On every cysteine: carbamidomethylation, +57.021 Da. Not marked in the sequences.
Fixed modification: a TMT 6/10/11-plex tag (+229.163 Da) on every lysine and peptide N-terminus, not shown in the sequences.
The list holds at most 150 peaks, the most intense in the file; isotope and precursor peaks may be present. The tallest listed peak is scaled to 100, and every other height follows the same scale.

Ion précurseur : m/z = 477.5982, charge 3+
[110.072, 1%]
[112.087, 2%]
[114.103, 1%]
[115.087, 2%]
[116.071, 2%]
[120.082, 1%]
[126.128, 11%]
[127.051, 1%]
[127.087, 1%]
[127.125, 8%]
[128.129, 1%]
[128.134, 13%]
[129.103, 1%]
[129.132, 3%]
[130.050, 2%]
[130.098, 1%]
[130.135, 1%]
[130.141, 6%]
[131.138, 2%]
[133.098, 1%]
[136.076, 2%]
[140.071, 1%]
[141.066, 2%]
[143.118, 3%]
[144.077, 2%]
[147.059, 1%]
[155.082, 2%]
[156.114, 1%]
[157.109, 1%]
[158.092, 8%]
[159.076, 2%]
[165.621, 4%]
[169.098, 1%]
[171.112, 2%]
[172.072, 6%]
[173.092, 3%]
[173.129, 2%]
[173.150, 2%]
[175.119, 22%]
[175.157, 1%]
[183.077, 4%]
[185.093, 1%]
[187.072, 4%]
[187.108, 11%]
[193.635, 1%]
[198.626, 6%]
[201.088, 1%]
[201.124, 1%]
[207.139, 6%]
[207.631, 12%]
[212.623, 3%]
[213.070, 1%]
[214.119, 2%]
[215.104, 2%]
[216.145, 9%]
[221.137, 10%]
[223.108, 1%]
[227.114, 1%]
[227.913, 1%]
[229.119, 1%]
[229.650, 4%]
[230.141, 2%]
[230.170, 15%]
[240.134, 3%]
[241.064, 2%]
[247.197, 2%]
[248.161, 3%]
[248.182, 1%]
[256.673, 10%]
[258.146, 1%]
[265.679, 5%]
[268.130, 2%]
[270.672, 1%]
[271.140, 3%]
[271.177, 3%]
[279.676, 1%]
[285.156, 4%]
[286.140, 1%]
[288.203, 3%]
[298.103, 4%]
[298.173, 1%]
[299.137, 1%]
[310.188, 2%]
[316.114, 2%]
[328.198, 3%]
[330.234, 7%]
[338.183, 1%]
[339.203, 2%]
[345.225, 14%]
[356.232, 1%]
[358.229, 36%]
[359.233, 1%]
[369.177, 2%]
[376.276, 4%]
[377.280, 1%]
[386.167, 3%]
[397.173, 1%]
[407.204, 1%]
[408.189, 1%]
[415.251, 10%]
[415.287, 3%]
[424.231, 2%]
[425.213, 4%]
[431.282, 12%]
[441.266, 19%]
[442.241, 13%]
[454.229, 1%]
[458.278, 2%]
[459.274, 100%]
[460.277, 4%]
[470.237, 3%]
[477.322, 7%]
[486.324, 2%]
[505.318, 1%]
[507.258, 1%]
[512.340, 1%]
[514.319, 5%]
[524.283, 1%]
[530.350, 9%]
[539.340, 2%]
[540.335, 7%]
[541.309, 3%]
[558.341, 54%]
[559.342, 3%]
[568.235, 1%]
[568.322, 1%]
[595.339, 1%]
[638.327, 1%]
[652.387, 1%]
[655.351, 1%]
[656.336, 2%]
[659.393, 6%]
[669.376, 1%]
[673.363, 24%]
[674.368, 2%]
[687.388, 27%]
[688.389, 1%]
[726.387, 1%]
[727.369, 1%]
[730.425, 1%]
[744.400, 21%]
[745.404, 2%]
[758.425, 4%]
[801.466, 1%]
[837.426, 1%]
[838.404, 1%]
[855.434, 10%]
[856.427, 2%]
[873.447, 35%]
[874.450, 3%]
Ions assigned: y1 = 175.119, y2 = 288.203, y3 = 345.225, y6 = 673.363, y7 = 744.400, b1 = 358.229, b2 = 459.274, b3 = 558.341, b4 = 687.388, b5 = 758.425, b6 = 873.447, y1-18 = 157.109, y1-17 = 158.092, y2-17 = 271.177, y3-17 = 328.198, y4-17 = 442.241, y6-18 = 655.351, y6-17 = 656.336, y7-18 = 726.387, y7-17 = 727.369, b2-18 = 441.266, b3-18 = 540.335, b4-18 = 669.376, b6-18 = 855.434, b6-17 = 856.427, a1 = 330.234, a2 = 431.282, a3 = 530.350, a4 = 659.393, a5 = 730.425, internal-GL-28 = 143.118, internal-NG-28 = 144.077, internal-AD-28 = 159.076, internal-GL = 171.112, internal-NG = 172.072, internal-EA-28 = 173.092, internal-TV-28 = 173.129, internal-EA-18 = 183.077, internal-AD = 187.072, internal-DV-28 = 187.108, internal-EA = 201.088, internal-TV = 201.124, internal-VN = 214.119, internal-DV = 215.104, internal-VE = 229.119, internal-VNG = 271.140, internal-NGL = 285.156, internal-ADV = 286.140, internal-EAD-18 = 298.103, internal-EAD = 316.114, internal-DVNG = 386.167, Imm-R-17 = 112.087, cleaved tag = 230.170, tag reporter = 126.128, tag reporter = 127.125, tag reporter = 128.129, tag reporter = 128.134, tag reporter = 129.132, tag reporter = 130.135, tag reporter = 130.141, tag reporter = 131.138, b1 iso1 = 359.233, b2 iso1 = 460.277, b3 iso1 = 559.342, y6 iso1 = 674.368, b4 iso1 = 688.389, y7 iso1 = 745.404, b6 iso1 = 874.450
Proposed sequence: QTVEADVNGLR (prob. 0.98)
Formula: C57[13C]4H104N17[15N]O21
Theoretical neutral mass: 1429.7728 Da
Mass error: -0.0 ppm
Matched intensity: 76%
Cleavages seen: 9 of 10

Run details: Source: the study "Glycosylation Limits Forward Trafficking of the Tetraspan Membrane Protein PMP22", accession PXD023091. The sample was taken from Homo sapiens. Sample conditions: strain: HEK293; material: cell lysate; treatment: anti-myc co-immunoprecipitation (PMP22 bait); extract: anti-myc immunoprecipitate; method: TMT 6-plex, MudPIT LC-MS/MS. The protein sample was treated with trypsin for digestion. Peptides were fragmented with HCD.